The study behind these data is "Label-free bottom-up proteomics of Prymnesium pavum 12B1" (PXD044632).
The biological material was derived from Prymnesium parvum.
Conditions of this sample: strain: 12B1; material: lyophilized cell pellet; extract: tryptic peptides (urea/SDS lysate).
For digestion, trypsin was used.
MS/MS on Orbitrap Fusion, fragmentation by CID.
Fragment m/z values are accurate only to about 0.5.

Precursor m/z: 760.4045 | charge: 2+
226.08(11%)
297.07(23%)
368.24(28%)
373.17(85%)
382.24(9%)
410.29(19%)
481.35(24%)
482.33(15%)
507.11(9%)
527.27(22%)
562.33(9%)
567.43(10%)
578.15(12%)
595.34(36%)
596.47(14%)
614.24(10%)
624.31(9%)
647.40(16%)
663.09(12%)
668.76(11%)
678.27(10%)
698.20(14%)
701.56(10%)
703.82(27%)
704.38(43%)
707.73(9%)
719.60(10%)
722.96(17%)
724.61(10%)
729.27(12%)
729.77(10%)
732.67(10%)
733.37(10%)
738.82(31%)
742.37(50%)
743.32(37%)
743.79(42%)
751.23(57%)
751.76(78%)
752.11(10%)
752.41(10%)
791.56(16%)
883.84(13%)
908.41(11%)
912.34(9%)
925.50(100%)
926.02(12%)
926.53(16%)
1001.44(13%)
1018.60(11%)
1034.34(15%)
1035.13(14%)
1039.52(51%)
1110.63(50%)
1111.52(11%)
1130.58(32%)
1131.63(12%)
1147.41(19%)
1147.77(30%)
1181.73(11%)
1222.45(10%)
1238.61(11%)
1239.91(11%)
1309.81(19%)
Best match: LPAGAANPVNLEPEK [0.99]
Mods: none | Elemental formula: C67H110N18O22 | Share of listed intensity explained: 45% | Cleavages seen: 9 of 14 | Protein match: Nudix hydrolase domain-containing protein (AB1Y20_011248, A0AB34IMN4) | Taxon: Prymnesium parvum | Observed mass: 1518.794 Da
Ions assigned:
925.50 y8
373.17 y3
751.76 precursor-H2O++
1039.52 y9
1110.63 y10
595.34 b7
1130.58 b12-NH3
1147.77 b12
481.35 b6
410.29 b5
1309.81 y13
791.56 b9
596.47 b7 isotope
1131.63 b12-NH3 isotope
729.27 y6
1111.52 y10 isotope
1238.61 y12
1018.60 b11
1181.73 y11
382.24 a5